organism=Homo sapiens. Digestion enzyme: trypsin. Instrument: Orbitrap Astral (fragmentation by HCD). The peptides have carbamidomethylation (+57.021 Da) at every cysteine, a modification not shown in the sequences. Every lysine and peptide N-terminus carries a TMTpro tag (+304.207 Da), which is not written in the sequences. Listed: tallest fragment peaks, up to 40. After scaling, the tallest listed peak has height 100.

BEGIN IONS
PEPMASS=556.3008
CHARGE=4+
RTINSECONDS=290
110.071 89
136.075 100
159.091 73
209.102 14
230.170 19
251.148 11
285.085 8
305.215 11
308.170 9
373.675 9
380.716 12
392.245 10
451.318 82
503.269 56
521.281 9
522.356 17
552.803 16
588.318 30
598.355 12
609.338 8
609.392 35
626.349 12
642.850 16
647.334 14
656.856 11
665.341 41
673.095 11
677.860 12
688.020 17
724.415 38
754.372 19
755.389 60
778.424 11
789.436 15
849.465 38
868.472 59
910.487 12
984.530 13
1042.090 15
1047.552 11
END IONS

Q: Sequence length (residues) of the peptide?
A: The peptide has 14 residues.

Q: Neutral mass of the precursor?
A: Evaluating 4 × (m/z − 1.00728) gives 2221.174 Da.

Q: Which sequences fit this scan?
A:
- YSAELHVAHWN(+0.98)SAK (99%)

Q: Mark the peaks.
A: immonium Y 136.075 | immonium H 110.071 | y1+ 451.318 | immonium W 159.091 | b4+ 755.389 | b5+ 868.472 | b6++ 503.269 | y4+ 724.415 | y3+ 609.392 | b8++ 588.318 | y2+ 522.356 | b7++ 552.803 | internal AH 209.102 | y9++ 677.860 | y5+ 910.487 | b3+ 626.349 | a3+ 598.355 | tag ion 305.215 | internal LH 251.148 | y6+ 1047.552 | b9++ 656.856 | internal HVA 308.170 | y8++ 609.338

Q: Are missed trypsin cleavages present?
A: None present.

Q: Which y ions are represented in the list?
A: y1, y2, y3, y4, y5, y6, y8 and y9.

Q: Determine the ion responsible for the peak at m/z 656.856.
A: m/z 656.856: b9++, the first 9 residues (YSAELHVAH), charge 2+.

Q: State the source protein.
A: Carbonic anhydrase 1 (CA1, P00915), residues 115 to 128.